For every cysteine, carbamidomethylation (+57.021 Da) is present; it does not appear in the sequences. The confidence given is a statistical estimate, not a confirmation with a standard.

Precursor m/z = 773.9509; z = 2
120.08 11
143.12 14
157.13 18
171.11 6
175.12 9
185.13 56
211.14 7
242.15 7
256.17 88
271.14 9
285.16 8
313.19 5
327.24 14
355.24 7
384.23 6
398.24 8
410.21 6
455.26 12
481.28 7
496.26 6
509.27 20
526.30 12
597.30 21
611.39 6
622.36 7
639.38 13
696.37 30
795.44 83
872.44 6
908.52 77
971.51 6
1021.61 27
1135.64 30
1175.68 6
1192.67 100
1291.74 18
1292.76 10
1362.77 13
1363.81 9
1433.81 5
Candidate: LAAVGNLIVVTASYR - very high
Mods: none
Calculated monoisotopic mass: 1545.8879 Da
Precursor mass error: -0.4 ppm
Matched intensity: 89%
Species: Homo sapiens
Residues the ladder does not order: A12-Y14
Labelled peaks:
143.12: int AV-CO
157.13: a2+
171.11: int AV
175.12: y1+
185.13: b2+
242.15: int AAV
256.17: b3+
271.14: int VGN
285.16: int GNL
327.24: a4+
355.24: b4+
384.23: int VGNL
398.24: int GNLI
496.26: y4+
509.27: b6-NH3+
526.30: b6+
597.30: y5+
622.36: b7-NH3+
639.38: b7+
696.37: y6+
795.44: y7+
908.52: y8+
1021.61: y9+
1135.64: y10+
1192.67: y11+
1291.74: y12+
1362.77: y13+
1433.81: y14+

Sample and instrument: Organism of origin: Homo sapiens. For these spectra the fragmentation method was HCD.